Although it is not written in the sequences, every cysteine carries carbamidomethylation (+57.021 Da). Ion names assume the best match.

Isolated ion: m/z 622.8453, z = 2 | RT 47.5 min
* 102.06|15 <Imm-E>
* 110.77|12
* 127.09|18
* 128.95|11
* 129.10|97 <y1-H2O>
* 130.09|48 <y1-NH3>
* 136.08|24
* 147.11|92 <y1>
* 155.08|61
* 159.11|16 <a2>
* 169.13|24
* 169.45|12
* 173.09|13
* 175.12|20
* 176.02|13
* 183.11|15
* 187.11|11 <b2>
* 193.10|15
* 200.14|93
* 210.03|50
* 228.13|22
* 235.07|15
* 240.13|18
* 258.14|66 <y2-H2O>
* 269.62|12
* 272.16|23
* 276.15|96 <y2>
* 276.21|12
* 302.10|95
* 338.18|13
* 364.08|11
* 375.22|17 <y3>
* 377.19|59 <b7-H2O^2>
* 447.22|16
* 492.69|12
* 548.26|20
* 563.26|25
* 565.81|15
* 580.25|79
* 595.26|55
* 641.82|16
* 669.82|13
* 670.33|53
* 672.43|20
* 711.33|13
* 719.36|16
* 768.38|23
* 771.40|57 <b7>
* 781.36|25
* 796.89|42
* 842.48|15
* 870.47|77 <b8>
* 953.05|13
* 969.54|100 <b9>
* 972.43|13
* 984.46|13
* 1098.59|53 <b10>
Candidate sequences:
* SVGRIEEVVEK - 0.99
Elemental formula: C53H93N15O19
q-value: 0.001
Precursor neutral mass: 1243.676 Da
Order not shown by the fragments: S1-V2, G3-E7

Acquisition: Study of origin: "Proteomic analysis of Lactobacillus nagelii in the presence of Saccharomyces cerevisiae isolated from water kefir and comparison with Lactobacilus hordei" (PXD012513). Recorded for this sample: organism: Liquorilactobacillus hordei; strain: TMW 1.1822; material: whole culture cells; treatment: none (single culture); time: 10 hour; medium: water kefir medium. Proteins were proteolysed with trypsin. Note that the data were acquired on Q Exactive HF with HCD fragmentation.